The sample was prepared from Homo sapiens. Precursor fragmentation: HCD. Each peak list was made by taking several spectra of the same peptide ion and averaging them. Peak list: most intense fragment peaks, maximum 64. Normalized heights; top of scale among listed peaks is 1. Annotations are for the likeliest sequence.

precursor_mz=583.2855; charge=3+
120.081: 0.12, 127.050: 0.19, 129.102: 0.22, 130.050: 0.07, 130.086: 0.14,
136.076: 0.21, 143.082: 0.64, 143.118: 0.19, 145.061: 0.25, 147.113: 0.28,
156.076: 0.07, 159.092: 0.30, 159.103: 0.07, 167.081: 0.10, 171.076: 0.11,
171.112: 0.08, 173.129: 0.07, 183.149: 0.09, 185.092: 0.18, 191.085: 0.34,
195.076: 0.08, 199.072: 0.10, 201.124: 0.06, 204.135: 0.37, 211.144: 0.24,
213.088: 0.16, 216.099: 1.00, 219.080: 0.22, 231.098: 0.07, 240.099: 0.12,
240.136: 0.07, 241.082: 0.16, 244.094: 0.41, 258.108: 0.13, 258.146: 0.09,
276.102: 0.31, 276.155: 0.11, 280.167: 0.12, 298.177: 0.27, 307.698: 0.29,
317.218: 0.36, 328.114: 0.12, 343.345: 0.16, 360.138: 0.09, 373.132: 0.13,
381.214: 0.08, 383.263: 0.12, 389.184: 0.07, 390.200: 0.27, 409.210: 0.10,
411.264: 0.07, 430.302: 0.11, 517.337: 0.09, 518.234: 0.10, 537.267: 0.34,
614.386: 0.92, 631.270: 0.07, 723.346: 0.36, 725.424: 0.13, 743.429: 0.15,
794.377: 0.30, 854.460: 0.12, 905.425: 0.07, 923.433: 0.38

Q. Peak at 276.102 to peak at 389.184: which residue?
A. The separation is 113.082, consistent with leucine or isoleucine (L/I) at residue mass 113.084.

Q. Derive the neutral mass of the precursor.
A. The value is 1746.835 Da, the product of (m/z − 1.00728) and 3.

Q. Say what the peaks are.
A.
ion	m/z
y1 +K	147.113
y2 +G	204.135
y3 +I	317.218
y4 +I	430.302
y5 +S	517.337
y6 +P	614.386
y6++	307.698
y7 +E	743.429
b2 +SM	219.080
b3 +G	276.102
b4 +L	389.184
b5 +E	518.234
y1-H2O	129.102
y1-NH3	130.086
y7-H2O	725.424
y8-NH3	854.460
a2	191.085
internal PSI-H2O	280.167
internal PSI	298.177
internal ETE	360.138
internal PSII	411.264

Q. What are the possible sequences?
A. SMGLETEEQEPSIIGK
Probability correct: 99%

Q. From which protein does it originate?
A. Protein-glutamine gamma-glutamyltransferase E (TGM3, Q08188), residues 471 to 486.

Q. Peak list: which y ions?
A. y1, y2, y3, y4, y5, y6 and y7.

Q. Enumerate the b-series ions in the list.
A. b2, b3, b4 and b5.

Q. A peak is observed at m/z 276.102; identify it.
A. m/z 276.102, ion b3, the first 3 residues (SMG), charge 1+.